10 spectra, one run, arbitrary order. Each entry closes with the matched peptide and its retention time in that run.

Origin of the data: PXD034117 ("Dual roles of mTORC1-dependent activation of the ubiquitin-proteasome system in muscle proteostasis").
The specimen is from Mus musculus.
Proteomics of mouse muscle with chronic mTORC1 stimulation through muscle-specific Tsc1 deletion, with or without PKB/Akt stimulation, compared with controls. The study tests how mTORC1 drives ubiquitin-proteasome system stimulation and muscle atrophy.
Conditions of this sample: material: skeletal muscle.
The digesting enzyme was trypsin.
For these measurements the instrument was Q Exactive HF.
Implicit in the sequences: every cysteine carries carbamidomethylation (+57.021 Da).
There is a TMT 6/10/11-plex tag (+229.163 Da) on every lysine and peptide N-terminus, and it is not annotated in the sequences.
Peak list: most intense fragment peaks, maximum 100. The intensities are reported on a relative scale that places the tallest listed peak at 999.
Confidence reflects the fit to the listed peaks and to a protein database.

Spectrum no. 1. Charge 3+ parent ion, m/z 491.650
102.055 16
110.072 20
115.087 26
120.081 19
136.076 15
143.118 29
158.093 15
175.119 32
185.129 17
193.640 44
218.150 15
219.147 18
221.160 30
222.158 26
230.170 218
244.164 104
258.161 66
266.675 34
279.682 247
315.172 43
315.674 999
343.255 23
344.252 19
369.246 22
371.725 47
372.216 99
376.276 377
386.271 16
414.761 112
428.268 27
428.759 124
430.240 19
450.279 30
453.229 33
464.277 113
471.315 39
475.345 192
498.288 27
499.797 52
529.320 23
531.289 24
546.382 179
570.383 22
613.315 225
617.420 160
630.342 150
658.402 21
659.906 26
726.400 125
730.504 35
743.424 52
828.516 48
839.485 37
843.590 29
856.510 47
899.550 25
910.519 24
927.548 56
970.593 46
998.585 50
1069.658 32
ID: REDLLAAVK [90%]
Assignments:
102.055 immonium E
185.129 int(LA)
193.640 b1++
230.170 whole tag
258.161 b2++
315.674 b3++
372.216 b4++
376.276 y1
386.271 b1
428.759 b5++
464.277 b6++
475.345 y2
498.288 b2-NH3
499.797 b7++
546.382 y3
613.315 b3-NH3
617.420 y4
630.342 b3
726.400 b4-NH3
730.504 y5
743.424 b4
828.516 a5
839.485 b5-NH3
843.590 y6
856.510 b5
899.550 a6
910.519 b6-NH3
927.548 b6
970.593 a7
998.585 b7
RT: 47.5 min

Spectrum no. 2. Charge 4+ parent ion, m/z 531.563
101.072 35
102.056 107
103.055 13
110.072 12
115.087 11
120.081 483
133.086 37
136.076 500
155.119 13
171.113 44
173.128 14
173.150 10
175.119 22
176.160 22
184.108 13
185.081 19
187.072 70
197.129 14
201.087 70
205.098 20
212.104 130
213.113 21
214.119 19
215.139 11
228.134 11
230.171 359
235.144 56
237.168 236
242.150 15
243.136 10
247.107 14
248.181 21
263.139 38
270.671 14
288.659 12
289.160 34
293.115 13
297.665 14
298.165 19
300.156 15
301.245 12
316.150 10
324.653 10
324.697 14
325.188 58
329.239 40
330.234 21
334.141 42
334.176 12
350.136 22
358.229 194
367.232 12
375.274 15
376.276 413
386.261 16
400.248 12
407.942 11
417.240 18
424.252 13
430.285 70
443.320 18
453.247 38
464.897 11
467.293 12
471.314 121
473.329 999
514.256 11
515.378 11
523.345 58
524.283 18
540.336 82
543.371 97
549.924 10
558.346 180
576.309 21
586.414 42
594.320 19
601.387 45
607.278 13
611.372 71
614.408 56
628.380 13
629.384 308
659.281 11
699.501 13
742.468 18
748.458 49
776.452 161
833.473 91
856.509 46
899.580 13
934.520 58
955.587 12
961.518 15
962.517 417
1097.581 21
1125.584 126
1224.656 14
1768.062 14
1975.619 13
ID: QLSAFGEYVAEILPK [99%]
Assignments:
101.072 immonium Q
102.056 immonium E
120.081 immonium F
136.076 immonium Y
171.113 int(VA)
187.072 int(GE)
201.087 int(AE)
205.098 int(FG)
215.139 int(EI-CO)
230.171 whole tag
235.144 int(YV-CO)
237.168 y2++
243.136 int(EI)
263.139 int(YV)
293.115 int(EY)
300.156 int(VAE)
330.234 a1
334.141 int(FGE)
334.176 int(YVA)
350.136 int(GEY)
358.229 b1
376.276 y1
443.320 a2
471.314 b2
473.329 y2
540.336 b3-H2O
558.346 b3
586.414 y3
601.387 a4
611.372 b4-H2O
629.384 b4
699.501 y4
748.458 a5
776.452 b5
833.473 b6
899.580 y6
934.520 a7
962.517 b7
1097.581 a8
1125.584 b8
1224.656 b9
RT: 92.8 min

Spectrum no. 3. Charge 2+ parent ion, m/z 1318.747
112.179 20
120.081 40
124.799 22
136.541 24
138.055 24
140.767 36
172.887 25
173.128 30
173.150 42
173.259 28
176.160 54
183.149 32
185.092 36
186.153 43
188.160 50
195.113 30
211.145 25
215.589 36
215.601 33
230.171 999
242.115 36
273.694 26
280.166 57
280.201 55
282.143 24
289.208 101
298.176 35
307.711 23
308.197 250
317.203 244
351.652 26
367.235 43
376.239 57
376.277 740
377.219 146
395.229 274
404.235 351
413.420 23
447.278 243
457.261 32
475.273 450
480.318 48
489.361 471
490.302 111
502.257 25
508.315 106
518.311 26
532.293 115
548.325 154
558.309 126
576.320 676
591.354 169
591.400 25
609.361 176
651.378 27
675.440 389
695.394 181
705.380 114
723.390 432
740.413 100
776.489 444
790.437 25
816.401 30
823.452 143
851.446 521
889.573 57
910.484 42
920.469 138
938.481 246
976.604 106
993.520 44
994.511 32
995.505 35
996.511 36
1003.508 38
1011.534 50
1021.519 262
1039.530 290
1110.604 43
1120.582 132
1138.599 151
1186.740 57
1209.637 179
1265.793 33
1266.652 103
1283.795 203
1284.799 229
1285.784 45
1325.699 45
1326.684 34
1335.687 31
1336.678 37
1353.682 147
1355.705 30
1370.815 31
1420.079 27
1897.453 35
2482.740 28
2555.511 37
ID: SSATFQSTVAGSPPISITWLK [99%]
Assignments:
120.081 immonium F
183.149 int(PI-CO)
185.092 int(SP)
195.113 int(PP)
211.145 int(PI)
230.171 whole tag
242.115 int(GSP)
280.166 int(PIS-H2O)
282.143 int(SPP)
289.208 a1
298.176 int(PIS)
308.197 int(PPI)
317.203 b1
376.239 a2
376.277 y1
395.229 int(SPPI)
404.235 b2
447.278 a3
457.261 b3-H2O
475.273 b3
489.361 y2
508.315 int(PPISI)
548.325 a4
558.309 b4-H2O
576.320 b4
609.361 int(PPISIT)
675.440 y3
695.394 a5
705.380 b5-H2O
723.390 b5
776.489 y4
823.452 a6
851.446 b6
889.573 y5
910.484 a7
920.469 b7-H2O
938.481 b7
976.604 y6
1011.534 a8
1021.519 b8-H2O
1039.530 b8
1110.604 a9
1120.582 b9-H2O
1138.599 b9
1186.740 y8
1209.637 b10
1265.793 y9-H2O
1266.652 b11
1283.795 y9
1284.799 y9 iso1
1325.699 a12
1335.687 b12-H2O
1353.682 b12
1370.815 y10
RT: 88.3 min

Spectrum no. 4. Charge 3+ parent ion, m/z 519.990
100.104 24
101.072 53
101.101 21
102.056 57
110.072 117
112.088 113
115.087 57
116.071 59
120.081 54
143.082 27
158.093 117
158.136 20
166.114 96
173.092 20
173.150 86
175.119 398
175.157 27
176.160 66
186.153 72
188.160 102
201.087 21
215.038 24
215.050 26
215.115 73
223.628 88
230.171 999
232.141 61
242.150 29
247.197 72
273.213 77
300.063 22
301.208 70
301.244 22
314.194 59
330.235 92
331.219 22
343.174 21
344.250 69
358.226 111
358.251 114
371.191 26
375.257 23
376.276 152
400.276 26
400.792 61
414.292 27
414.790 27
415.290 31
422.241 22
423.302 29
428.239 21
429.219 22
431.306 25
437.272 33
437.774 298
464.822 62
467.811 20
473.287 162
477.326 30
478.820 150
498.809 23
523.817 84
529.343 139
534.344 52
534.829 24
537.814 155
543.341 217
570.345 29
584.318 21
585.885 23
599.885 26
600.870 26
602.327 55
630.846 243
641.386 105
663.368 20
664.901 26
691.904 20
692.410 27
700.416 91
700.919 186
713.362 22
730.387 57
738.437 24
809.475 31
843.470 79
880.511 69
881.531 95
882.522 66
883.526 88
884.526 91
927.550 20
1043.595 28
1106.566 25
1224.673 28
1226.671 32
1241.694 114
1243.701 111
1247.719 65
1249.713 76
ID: QKLQELQGR [99%]
Assignments:
101.072 immonium Q
102.056 immonium E
112.088 immonium R-NH3
158.093 y1-NH3
175.119 y1
215.115 y2-NH3
230.171 whole tag
232.141 y2
330.235 a1
343.174 y3-NH3
358.226 b1
358.251 b2++
371.191 int(LQE)
414.790 b3++
422.241 y7++
473.287 y4
478.820 b4++
534.829 b5-NH3++
543.341 b5++
584.318 y5-H2O
599.885 b6++
600.870 y8++
602.327 y5
713.362 y6-NH3
730.387 y6
843.470 y7
RT: 29.8 min

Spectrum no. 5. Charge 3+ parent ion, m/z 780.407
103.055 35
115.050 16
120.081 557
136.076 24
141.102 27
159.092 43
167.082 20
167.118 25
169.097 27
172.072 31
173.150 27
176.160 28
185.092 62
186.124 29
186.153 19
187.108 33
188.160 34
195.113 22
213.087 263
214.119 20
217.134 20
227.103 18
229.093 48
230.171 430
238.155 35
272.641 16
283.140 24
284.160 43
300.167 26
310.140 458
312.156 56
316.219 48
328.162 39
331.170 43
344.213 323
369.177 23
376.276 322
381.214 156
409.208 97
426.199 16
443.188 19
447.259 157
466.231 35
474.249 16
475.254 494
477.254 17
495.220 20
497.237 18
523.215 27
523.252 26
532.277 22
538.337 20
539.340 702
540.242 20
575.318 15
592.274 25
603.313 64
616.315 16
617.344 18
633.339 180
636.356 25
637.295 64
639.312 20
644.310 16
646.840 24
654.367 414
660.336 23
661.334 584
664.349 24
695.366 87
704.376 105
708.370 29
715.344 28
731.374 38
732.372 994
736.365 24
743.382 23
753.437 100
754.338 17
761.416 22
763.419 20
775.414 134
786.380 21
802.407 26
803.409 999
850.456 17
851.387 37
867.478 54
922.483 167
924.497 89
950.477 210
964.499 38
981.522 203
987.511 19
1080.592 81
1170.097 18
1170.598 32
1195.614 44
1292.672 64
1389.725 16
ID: NMWAAFPPDVGGNVDYK [99%]
Assignments:
115.050 int(GG)
120.081 immonium F
136.076 immonium Y
159.092 immonium W
167.118 int(PP-CO)
172.072 int(GN)
185.092 int(PD-CO)
186.124 int(NV-CO)
195.113 int(PP)
213.087 int(PD)
214.119 int(NV)
229.093 int(GGN)
230.171 whole tag
310.140 int(PPD)
312.156 int(PDV)
316.219 a1
328.162 int(VGGN)
344.213 b1
369.177 int(PDVG)
376.276 y1
409.208 int(PPDV)
426.199 int(PDVGG)
447.259 a2
466.231 int(PPDVG)
475.254 b2
523.252 int(PPDVGG)
539.340 y2
540.242 int(PDVGGN)
633.339 a3
636.356 y3-H2O
644.310 b3-NH3
646.840 y10++
654.367 y3
661.334 b3
695.366 y11++
704.376 a4
715.344 b4-NH3
732.372 b4
753.437 y4
775.414 a5
786.380 b5-NH3
803.409 b5
850.456 y5-NH3
867.478 y5
922.483 a6
924.497 y6
950.477 b6
964.499 y7-NH3
981.522 y7
1080.592 y8
1170.097 parent++
1170.598 parent++ iso1
1195.614 y9
1292.672 y10
1389.725 y11
RT: 76.0 min

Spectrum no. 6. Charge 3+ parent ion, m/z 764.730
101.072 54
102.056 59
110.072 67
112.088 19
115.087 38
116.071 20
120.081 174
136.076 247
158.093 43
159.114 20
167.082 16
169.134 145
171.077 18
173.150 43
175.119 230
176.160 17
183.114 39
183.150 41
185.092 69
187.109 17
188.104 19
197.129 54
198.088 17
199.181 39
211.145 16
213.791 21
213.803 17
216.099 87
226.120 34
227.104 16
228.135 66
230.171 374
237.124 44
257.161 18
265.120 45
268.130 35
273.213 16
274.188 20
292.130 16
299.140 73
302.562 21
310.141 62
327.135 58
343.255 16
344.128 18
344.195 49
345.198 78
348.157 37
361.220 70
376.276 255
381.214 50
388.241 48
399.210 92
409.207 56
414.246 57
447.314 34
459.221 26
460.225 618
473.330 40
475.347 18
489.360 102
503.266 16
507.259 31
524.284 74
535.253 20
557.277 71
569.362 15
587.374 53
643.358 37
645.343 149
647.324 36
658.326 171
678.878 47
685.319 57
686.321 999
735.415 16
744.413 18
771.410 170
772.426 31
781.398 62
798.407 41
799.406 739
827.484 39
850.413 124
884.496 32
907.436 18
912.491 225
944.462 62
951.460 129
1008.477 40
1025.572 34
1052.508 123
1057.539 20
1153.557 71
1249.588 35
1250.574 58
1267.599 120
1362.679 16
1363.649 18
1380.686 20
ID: DDPEIILNTTTYYYSVR [99%]
Assignments:
102.056 immonium E
112.088 immonium R-NH3
136.076 immonium Y
158.093 y1-NH3
159.114 int(SV-CO)
175.119 y1
187.109 int(SV)
188.104 int(NT-CO)
198.088 int(NT-H2O)
216.099 int(NT)
227.104 int(PE)
228.135 int(LN)
230.171 whole tag
237.124 int(TY-CO)
257.161 y2-NH3
265.120 int(TY)
274.188 y2
299.140 int(YY-CO)
327.135 int(YY)
344.195 y3-NH3
345.198 b1
361.220 y3
460.225 b2
507.259 y4-NH3
524.284 y4
557.277 b3
658.326 a4
686.321 b4
771.410 a5
781.398 b5-H2O
799.406 b5
850.413 y6
884.496 a6
912.491 b6
951.460 y7
1025.572 b7
1052.508 y8
1153.557 y9
1249.588 y10-H2O
1250.574 y10-NH3
1267.599 y10
1362.679 y11-H2O
1363.649 y11-NH3
1380.686 y11
RT: 77.4 min

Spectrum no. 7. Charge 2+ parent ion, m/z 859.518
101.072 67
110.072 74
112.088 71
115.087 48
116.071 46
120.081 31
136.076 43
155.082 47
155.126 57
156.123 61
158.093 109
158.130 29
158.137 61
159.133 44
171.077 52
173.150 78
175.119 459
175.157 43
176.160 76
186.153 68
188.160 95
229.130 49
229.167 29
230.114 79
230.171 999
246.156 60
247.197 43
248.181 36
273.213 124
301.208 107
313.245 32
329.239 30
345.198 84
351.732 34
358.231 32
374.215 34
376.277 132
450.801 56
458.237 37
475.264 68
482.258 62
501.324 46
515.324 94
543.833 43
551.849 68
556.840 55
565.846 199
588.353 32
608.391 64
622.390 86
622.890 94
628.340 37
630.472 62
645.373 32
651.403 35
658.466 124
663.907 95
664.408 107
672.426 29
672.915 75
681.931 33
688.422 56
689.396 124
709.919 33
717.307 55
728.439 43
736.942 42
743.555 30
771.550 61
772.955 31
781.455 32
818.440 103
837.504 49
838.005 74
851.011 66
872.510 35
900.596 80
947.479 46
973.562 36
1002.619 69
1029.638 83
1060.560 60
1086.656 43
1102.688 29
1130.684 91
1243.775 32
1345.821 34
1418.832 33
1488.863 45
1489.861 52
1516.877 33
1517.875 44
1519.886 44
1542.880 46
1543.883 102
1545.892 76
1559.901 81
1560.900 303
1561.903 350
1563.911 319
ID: AKLEETITQAR [99%]
Assignments:
101.072 immonium Q
112.088 immonium R-NH3
158.093 y1-NH3
175.119 y1
229.130 y2-NH3
230.171 whole tag
246.156 y2
273.213 a1
301.208 b1
345.198 y6++
374.215 y3
458.237 y4-NH3
475.264 y4
515.324 b5++
556.840 b6-H2O++
565.846 b6++
588.353 y5
622.390 b7++
622.890 b7++ iso1
630.472 a2
658.466 b2
663.907 b8-H2O++
664.408 b8-H2O++ iso1
672.915 b8++
689.396 y6
736.942 b9++
743.555 a3
771.550 b3
818.440 y7
851.011 parent-NH3++
900.596 b4
947.479 y8
1029.638 b5
1060.560 y9
1102.688 a6
1130.684 b6
1243.775 b7
RT: 40.5 min

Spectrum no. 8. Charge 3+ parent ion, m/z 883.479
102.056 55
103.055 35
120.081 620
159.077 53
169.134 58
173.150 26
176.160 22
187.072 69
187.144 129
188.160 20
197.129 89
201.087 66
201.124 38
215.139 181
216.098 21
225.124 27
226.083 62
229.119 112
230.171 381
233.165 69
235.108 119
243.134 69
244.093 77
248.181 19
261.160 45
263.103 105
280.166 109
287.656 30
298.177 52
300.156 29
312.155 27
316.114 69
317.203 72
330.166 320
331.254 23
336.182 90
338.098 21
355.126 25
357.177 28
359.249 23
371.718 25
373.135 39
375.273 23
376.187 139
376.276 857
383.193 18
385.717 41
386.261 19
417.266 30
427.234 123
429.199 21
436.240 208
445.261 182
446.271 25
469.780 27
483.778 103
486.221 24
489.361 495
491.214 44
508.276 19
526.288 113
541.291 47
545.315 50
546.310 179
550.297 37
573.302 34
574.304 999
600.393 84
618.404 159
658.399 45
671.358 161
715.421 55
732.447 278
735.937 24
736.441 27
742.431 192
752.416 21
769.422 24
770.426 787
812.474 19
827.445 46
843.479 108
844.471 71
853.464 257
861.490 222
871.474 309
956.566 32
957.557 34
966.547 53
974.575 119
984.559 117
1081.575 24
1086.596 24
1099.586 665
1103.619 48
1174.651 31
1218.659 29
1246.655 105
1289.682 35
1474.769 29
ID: SQEPVTLDFLDAELENEIK [99%]
Assignments:
102.056 immonium E
120.081 immonium F
159.077 int(DA-CO)
169.134 int(PV-CO)
187.072 int(DA)
187.144 int(TL-CO)
197.129 int(PV)
201.087 int(AE)
201.124 int(VT)
215.139 int(TL)
216.098 int(EN-CO)
225.124 int(EL-H2O)
226.083 int(EN-H2O)
229.119 int(LD)
230.171 whole tag
233.165 int(FL-CO)
235.108 int(DF-CO)
243.134 int(EL)
244.093 int(EN)
261.160 int(FL)
263.103 int(DF)
280.166 int(PVT-H2O)
298.177 int(PVT)
300.156 int(LDA)
312.155 int(TLD-H2O)
316.114 int(DAE)
317.203 b1
330.166 int(TLD)
355.126 int(ENE-H2O)
357.177 int(LEN)
359.249 y1-NH3
373.135 int(ENE)
376.187 int(LDF)
376.276 y1
417.266 a2
429.199 int(LDAE)
445.261 b2
486.221 int(ELEN)
489.361 y2
491.214 int(DFLD)
526.288 int(PVTLD)
546.310 a3
574.304 b3
600.393 y3-H2O
618.404 y3
671.358 b4
715.421 y4-NH3
732.447 y4
742.431 a5
752.416 b5-H2O
770.426 b5
843.479 y5-H2O
853.464 b6-H2O
861.490 y5
871.474 b6
956.566 y6-H2O
966.547 b7-H2O
974.575 y6
984.559 b7
1081.575 b8-H2O
1086.596 y7-NH3
1099.586 b8
1103.619 y7
1174.651 y8
1218.659 a9
1246.655 b9
1289.682 y9
1474.769 b11
RT: 90.5 min

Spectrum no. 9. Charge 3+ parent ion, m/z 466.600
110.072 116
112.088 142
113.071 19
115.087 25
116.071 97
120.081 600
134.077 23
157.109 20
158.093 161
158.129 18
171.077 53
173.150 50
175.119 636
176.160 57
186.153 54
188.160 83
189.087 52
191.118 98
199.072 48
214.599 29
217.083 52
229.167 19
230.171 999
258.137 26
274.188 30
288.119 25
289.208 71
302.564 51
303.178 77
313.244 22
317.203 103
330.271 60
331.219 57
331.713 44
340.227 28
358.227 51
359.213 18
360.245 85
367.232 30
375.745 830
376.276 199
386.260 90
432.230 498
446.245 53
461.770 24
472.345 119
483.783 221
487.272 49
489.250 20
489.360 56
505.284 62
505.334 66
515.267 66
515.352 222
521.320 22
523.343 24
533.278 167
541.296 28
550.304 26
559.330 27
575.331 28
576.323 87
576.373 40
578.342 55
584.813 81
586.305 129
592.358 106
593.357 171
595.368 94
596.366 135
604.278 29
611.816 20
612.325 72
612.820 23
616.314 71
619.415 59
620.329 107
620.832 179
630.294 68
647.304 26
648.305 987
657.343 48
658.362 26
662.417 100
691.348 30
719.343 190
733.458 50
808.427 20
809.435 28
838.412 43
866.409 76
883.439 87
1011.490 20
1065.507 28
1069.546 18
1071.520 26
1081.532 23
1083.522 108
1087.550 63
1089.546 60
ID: SDTDAFKR [99%]
Assignments:
112.088 immonium R-NH3
120.081 immonium F
157.109 y1-H2O
158.093 y1-NH3
175.119 y1
189.087 int(DT-CO)
199.072 int(DT-H2O)
217.083 int(DT)
230.171 whole tag
288.119 int(TDA)
289.208 a1
317.203 b1
331.713 y3-NH3++
340.227 y3++
367.232 y4-NH3++
375.745 y4++
432.230 b2
483.783 y6++
505.284 a3
505.334 int(FK)
515.267 b3-H2O
515.352 y2-NH3
533.278 b3
541.296 y7++
576.373 int(AFK)
630.294 b4-H2O
648.305 b4
662.417 y3-NH3
691.348 a5
719.343 b5
733.458 y4-NH3
838.412 a6
866.409 b6
RT: 27.8 min

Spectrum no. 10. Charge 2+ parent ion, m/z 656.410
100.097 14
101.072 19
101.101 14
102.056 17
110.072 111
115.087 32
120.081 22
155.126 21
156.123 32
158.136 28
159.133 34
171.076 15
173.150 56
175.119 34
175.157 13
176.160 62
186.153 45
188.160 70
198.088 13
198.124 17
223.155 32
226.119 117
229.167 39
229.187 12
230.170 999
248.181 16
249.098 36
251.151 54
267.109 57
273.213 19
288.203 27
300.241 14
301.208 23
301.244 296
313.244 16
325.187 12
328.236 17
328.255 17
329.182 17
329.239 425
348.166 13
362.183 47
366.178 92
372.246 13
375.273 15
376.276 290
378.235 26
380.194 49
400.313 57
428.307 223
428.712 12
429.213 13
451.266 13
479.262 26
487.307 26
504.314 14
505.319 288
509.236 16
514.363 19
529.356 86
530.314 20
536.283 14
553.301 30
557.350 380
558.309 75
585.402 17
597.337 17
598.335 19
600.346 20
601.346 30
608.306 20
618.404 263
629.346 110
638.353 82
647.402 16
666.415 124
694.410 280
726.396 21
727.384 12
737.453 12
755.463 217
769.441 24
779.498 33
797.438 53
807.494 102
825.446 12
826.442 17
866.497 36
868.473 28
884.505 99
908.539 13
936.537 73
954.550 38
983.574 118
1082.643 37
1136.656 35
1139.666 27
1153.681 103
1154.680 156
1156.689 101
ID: VVEHLEK [99%]
Assignments:
102.056 immonium E
110.072 immonium H
223.155 int(HL-CO)
230.170 whole tag
249.098 int(EH-H2O)
251.151 int(HL)
267.109 int(EH)
301.244 a1
329.239 b1
348.166 int(VEH-H2O)
362.183 int(EHL-H2O)
366.178 int(VEH)
376.276 y1
378.235 y4++
380.194 int(EHL)
400.313 a2
428.307 b2
479.262 int(VEHL)
487.307 y2-H2O
505.319 y2
509.236 int(EHLE)
529.356 a3
557.350 b3
618.404 y3
647.402 parent-H2O++
666.415 a4
694.410 b4
737.453 y4-H2O
755.463 y4
779.498 a5
807.494 b5
866.497 y5-H2O
884.505 y5
908.539 a6
936.537 b6
983.574 y6
RT: 37.7 min